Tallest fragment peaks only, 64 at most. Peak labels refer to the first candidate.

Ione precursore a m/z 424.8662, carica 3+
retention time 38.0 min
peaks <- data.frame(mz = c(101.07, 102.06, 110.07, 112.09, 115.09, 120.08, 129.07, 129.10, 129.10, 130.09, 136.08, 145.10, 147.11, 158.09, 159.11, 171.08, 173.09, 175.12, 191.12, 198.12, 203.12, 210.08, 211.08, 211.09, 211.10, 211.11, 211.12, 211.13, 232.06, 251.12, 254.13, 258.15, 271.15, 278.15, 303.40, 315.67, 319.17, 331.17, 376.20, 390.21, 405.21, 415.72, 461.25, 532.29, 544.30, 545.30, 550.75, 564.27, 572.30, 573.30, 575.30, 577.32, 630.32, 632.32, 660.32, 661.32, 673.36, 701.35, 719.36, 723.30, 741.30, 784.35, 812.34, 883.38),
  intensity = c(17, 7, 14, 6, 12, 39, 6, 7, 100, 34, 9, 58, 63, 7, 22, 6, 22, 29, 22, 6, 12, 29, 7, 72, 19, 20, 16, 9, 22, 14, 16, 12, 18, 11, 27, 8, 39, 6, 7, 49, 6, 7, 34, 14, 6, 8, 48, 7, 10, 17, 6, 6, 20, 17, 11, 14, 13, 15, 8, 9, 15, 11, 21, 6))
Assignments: 175.12 is y1, 319.17 is y3, 390.21 is y4, 461.25 is y5, 532.29 is y6, 550.75 is y11++, 173.09 is b2, 741.30 is b7, 812.34 is b8, 883.38 is b9, 158.09 is y1-NH3, 723.30 is b7-H2O, 145.10 is a2, 784.35 is a8, 101.07 is imm. Q, 112.09 is imm. R-NH3
Peptide: TASQETTAAAGSR + a sodium ion in place of a proton (+21.982 Da) (site open) (0.90)
From protein: Ornithine aminotransferase, mitochondrial (Oat, Q9VW26)
Position in protein: 21-33
Taxon: Drosophila melanogaster
Measured neutral mass: 1271.577 Da

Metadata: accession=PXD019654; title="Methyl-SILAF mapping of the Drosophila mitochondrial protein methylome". Organism(s): Drosophila melanogaster. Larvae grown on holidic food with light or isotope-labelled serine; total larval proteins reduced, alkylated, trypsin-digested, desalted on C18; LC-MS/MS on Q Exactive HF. The proteins were cleaved with trypsin. Peptides were fragmented with HCD.